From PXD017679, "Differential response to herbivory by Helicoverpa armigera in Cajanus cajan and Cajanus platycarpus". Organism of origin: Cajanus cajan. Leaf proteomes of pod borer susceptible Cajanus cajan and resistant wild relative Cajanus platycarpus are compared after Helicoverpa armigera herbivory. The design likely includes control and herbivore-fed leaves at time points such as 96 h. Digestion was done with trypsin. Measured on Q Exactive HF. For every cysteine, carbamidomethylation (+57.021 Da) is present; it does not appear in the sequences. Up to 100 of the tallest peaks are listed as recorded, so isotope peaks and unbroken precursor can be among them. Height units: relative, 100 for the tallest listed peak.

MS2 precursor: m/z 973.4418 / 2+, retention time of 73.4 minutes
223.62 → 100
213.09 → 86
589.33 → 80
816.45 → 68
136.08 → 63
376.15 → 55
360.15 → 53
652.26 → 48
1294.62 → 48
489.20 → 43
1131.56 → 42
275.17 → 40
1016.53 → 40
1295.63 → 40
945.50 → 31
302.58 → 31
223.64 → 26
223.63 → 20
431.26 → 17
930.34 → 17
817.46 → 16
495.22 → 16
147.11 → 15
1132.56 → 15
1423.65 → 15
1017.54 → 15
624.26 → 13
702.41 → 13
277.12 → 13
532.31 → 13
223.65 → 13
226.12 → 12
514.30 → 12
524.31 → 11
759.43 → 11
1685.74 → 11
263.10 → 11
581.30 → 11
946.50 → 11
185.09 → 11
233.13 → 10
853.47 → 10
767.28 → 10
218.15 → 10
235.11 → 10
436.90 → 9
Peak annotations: 147.11 y(1) +K, 218.15 y(2) +A, 275.17 y(3) +G, 431.26 y(5) +GV, 532.31 y(6) +T, 589.33 y(7) +G, 702.41 y(8) +I, 759.43 y(9) +G, 816.45 y(10) +G, 945.50 y(11) +E, 1016.53 y(12) +A, 1131.56 y(13) +D, 1294.62 y(14) +Y, 1423.65 y(15) +E, 1685.74 y(17) +DF, 376.15 b(3) +YPD, 652.26 b(5) +FE, 930.34 b(7) +YD, 514.30 y(6)-H2O, 233.13 a(2), 624.26 a(5), 185.09 internal-PD-CO, 213.09 internal-PD, 235.11 internal-DF-CO, 263.10 internal-DF, 277.12 internal-FE, 360.15 internal-PDF, 489.20 internal-PDFE, 767.28 internal-PDFEYD, 136.08 imm Y, 817.46 y(10) iso1, 946.50 y(11) iso1, 1017.54 y(12) iso1, 1132.56 y(13) iso1, 1295.63 y(14) iso1
Match: YPDFEYDAEGGIGTGVGAK (0.99)
Theoretical neutral mass: 1944.8741 Da | Mass error: -2.6 ppm | Bond coverage: 16 of 18